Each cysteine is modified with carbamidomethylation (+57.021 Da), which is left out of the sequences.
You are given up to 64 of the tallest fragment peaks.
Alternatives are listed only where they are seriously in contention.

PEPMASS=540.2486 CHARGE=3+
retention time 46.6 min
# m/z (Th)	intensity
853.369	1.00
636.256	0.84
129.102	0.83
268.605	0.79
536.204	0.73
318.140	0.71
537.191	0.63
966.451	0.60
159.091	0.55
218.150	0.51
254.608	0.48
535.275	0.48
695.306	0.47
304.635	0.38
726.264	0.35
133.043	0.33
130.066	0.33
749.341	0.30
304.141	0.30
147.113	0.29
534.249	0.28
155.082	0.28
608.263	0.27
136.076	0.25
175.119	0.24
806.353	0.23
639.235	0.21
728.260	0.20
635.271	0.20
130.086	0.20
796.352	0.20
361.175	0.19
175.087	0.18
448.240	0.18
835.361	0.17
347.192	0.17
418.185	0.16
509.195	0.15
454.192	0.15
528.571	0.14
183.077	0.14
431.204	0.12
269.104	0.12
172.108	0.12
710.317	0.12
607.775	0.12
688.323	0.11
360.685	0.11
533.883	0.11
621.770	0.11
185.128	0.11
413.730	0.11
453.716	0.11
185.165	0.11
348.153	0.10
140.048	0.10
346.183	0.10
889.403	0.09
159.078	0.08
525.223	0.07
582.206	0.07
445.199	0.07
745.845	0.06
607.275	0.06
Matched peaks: 147.11: y1 +K, 218.15: y2 +A, 347.19: y3 +E, 448.24: y4 +T, 535.28: y5 +S, 695.31: y6 +C, 348.15: y6++, 796.35: y7 +T, 853.37: y8 +G, 966.45: y9 +I, 710.32: y13++, 745.85: y14++ +A, 129.10: y1-H2O, 130.09: y1-NH3, 835.36: y8-H2O, 418.19: y8-H2O++, 183.08: b2-NH3, 536.20: b5-H2O, 537.19: b5-NH3, 268.61: b5-H2O++, 635.27: b6-H2O, 636.26: b6-NH3, 318.14: b6-H2O++, 749.34: b7-NH3, 806.35: b8-NH3, 453.72: b9-H2O++, 172.11: a2, 534.25: precursor-H2O+++, 159.08: internal-GT, 133.04: imm(C(cam))
Proposed sequence: QAGCHVIGTCSTEAK
Conf.: firm
Other contenders: none
Error: +0.0 ppm | Matched intensity: 63% | Species: Nematostella vectensis | Observed mass: 1617.724 Da | Residues whose order the peaks leave open: G3-V6

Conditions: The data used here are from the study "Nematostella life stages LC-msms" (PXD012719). Taxonomy: Nematostella vectensis. The peptides come from proteins digested with trypsin. Precursors were fragmented using HCD; instrument: Q Exactive.